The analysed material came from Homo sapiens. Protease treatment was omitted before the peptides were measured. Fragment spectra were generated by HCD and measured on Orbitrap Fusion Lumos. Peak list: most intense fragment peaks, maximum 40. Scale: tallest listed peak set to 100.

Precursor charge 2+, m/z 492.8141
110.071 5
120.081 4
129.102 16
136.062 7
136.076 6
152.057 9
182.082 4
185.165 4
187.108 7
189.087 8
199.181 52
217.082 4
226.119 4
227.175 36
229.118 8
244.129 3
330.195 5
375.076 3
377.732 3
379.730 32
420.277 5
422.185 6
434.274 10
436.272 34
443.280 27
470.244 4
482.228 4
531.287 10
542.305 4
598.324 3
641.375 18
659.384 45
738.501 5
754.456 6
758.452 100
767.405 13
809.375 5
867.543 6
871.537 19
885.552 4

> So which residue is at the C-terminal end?
Valine, i.e. V.

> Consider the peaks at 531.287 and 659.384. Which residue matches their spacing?
The residue matching the gap of 128.097 is lysine (K), residue mass 128.095.

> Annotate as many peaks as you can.
y5 531.29 | y6 659.38 | y6^2 330.20 | y7 758.45 | y7^2 379.73 | y8 871.54 | y8^2 436.27 | b2 227.18 | b7 738.50 | b8 867.54 | b8^2 434.27 | y2-18 229.12 | y6-18 641.38 | a2 199.18

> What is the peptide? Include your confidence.
LLVKRGAEV
Match confidence: 0.99

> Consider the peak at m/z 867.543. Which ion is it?
The m/z 867.543 peak is b8, meaning the first 8 residues (LLVKRGAE), charge 1+.

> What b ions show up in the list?
b2, b7 and b8.

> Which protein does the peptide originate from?
Carbamoyl-phosphate synthase [ammonia], mitochondrial (CPS1, P31327), residues 234 to 242.

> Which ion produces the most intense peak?
The ion y7 accounts for m/z 758.452: the last 7 residues (VKRGAEV), charge 1+.